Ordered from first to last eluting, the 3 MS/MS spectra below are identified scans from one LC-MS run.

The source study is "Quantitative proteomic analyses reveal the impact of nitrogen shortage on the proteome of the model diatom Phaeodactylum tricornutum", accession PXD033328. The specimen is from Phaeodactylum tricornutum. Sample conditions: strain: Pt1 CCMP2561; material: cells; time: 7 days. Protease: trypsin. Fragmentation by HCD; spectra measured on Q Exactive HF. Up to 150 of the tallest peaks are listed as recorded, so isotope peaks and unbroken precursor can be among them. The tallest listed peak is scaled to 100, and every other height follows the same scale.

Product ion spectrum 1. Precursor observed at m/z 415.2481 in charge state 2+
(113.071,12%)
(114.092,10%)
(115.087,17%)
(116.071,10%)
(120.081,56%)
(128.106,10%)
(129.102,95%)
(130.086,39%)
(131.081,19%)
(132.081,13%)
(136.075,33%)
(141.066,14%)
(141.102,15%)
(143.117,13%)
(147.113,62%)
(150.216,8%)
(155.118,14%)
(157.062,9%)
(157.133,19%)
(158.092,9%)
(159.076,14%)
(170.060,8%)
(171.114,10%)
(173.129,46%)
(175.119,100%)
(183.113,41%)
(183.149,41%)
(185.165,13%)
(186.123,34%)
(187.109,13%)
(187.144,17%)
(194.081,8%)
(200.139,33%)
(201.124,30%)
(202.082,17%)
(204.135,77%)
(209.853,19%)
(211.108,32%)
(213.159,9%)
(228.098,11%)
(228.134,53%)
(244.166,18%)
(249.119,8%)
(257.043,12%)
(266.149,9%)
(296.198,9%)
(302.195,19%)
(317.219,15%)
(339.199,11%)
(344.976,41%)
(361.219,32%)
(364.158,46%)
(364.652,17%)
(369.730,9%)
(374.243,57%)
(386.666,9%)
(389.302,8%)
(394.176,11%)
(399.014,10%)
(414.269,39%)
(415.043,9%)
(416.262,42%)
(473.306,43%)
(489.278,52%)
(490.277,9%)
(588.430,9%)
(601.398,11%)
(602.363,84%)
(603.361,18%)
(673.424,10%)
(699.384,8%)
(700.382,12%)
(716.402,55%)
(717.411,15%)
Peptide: LNLQSVR
How sure: 95%
Precursor mass error: -0.1 ppm
Explained intensity: 27%
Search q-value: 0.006
Source protein: Ribosome recycling factor domain-containing protein (PTTT1_LOCUS36658, A0A8J9T1D8)
Taxon: Phaeodactylum tricornutum
Residues the ladder does not order: S5-V6
Fragment ions: 158.092: y_1-NH3+, 175.119: y_1+, 200.139: a_2+, 211.108: b_2-NH3+, 228.134: b_2+, 361.219: y_3+, 489.278: y_4+, 490.277: y_4+ isotope, 602.363: y_5+, 603.361: y_5+ isotope, 699.384: y_6-NH3+, 716.402: y_6+, 717.411: y_6+ isotope

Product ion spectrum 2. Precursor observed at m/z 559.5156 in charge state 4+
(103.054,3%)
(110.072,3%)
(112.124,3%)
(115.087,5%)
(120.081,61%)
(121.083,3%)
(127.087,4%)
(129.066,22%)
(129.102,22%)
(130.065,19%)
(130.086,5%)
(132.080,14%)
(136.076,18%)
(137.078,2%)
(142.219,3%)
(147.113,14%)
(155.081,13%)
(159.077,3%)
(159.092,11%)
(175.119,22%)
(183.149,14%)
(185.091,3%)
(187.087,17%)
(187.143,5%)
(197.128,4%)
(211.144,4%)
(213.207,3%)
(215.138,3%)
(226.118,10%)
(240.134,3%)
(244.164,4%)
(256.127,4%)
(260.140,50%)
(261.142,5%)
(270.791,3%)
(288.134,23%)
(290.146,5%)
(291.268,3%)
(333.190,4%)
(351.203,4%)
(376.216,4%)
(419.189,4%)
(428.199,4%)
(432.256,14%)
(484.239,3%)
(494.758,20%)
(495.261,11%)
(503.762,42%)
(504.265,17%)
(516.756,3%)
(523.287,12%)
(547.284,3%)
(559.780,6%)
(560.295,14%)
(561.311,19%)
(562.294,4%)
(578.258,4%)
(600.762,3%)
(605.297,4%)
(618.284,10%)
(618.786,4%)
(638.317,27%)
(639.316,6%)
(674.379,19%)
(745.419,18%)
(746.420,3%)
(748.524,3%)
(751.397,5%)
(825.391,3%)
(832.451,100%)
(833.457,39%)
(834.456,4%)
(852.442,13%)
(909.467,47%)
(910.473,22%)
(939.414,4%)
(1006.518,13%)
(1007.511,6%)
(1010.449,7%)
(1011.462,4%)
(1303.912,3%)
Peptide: KEPSYFTFPQADNYKEDR
How sure: 90%
Precursor mass error: +2.4 ppm
Explained intensity: 16%
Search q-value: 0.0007
Source protein: Acetyl-coa carboxylase (ACC1, B7G7S4)
Taxon: Phaeodactylum tricornutum
Residues the ladder does not order: K1-Y5, F6-F8, P9-Q10, D12-Y14
Fragment ions: 120.081: imm F, 121.083: imm F isotope, 136.076: imm Y, 137.078: imm Y isotope, 175.119: y_1+, 240.134: b_2-H2O+, 290.146: y_2+, 419.189: y_3+, 547.284: y_4+, 605.297: b_5+, 618.284: y_10++, 618.786: y_10++ isotope, 939.414: y_7+, 1010.449: y_8+
Probably co-isolated: LPGTIDFAGTK (2+), giving 147.113: y_1+, 211.144: b_2+, 523.287: y_5+, 638.317: y_6+, 751.397: y_7+, 852.442: y_8+, 909.467: y_9+, 1006.518: y_10+

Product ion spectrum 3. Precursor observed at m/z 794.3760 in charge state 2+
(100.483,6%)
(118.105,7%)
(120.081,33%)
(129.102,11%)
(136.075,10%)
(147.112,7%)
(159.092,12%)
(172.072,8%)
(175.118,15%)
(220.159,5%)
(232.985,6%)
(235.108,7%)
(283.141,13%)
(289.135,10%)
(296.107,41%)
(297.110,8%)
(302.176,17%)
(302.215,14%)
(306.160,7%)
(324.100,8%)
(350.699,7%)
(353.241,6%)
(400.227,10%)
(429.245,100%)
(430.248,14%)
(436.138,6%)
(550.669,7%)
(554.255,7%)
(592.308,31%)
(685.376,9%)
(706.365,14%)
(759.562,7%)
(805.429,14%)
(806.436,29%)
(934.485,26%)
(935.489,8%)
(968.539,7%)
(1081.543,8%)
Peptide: GNDSGFGFTIYPGGAK
How sure: 90%
Precursor mass error: +0.6 ppm
Explained intensity: 46%
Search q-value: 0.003
Source protein: PPIase cyclophilin-type domain-containing protein (PTTT1_LOCUS19747, A0A8J9TKJ6)
Taxon: Phaeodactylum tricornutum
Residues the ladder does not order: G1-N2, D3-F8, T9-I10, P12-A15
Fragment ions: 120.081: imm F, 129.102: y_1-H2O+, 136.075: imm Y, 147.112: y_1+, 172.072: b_2+, 283.141: int PGGA, 429.245: y_5+, 430.248: y_5+ isotope, 592.308: y_6+, 806.436: y_8+